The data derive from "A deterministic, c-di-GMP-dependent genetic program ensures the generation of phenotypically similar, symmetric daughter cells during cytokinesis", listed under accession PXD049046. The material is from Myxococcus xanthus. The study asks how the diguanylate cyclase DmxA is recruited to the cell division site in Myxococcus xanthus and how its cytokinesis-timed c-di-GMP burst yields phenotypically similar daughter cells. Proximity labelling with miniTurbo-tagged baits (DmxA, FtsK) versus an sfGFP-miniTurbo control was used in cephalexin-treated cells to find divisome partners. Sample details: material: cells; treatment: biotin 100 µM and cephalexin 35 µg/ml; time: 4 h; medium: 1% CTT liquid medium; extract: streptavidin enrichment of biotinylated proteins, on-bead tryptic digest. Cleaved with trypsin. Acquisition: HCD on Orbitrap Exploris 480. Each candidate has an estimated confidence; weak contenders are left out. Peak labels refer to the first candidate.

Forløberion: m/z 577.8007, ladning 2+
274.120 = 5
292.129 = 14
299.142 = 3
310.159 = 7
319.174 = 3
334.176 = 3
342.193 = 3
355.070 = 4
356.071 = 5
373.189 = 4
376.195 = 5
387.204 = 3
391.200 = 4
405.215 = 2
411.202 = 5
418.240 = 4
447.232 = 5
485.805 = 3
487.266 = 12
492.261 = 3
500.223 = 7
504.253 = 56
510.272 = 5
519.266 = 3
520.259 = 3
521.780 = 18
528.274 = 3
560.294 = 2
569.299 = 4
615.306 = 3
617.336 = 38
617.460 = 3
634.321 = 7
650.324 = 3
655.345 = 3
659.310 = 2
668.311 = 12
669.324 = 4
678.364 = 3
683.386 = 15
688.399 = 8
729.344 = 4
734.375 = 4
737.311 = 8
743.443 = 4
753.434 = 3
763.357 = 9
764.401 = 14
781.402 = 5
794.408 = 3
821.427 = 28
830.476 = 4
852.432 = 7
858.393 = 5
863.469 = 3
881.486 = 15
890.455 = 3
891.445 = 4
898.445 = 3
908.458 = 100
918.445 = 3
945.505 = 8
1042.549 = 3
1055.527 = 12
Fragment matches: 376.195 y_3 +SNR | 447.232 y_4 +A | 504.253 y_5 +G | 617.336 y_6 +L | 764.401 y_7 +F | 821.427 y_8 +G | 908.458 y_9 +S | 1055.527 y_10 +F | 334.176 b_3 +VFS | 391.200 b_4 +G | 890.455 y_9-H2O | 519.266 y_10-H2O 2+ | 373.189 b_4-H2O | 520.259 b_5-H2O | 274.120 internal-FSG-H2O | 292.129 internal-FSG | 405.215 internal-SGFL
Proposed peptide: VFSGFLGASNR (secure)
Modifications: none | Elemental formula: C52H79N15O15 | Theoretical neutral mass: 1153.5880 Da | Error: -1.0 ppm | Bond coverage: 8 of 10 | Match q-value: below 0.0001 | Source protein: Adenosylmethionine-8-amino-7-oxononanoate aminotransferase (bioA, A0AAF1D818) | Taxon: Myxococcus xanthus